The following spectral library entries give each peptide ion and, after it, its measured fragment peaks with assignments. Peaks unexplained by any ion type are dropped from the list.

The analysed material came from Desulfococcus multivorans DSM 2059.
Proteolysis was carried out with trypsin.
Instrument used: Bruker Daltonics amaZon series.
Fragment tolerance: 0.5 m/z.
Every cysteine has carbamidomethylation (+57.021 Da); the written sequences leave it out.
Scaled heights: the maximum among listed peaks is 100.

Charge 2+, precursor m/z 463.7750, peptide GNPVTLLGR
1. 154.8 | 2 <b2-NH3>
2. 171.9 | 6 <b2>
3. 174.9 | 3 <y1>
4. 232.0 | 18 <y2>
5. 345.1 | 10 <y3>
6. 368.1 | 11 <b4>
7. 378.2 | 100 <y7²⁺>
8. 452.2 | 3 <b5-NH3>
9. 458.3 | 9 <y4>
10. 559.4 | 17 <y5>
11. 582.3 | 11 <b6>
12. 658.4 | 2 <y6>
13. 678.2 | 2 <b7-NH3>
14. 695.4 | 15 <b7>
15. 755.5 | 19 <y7>
Assignment confidence: 99%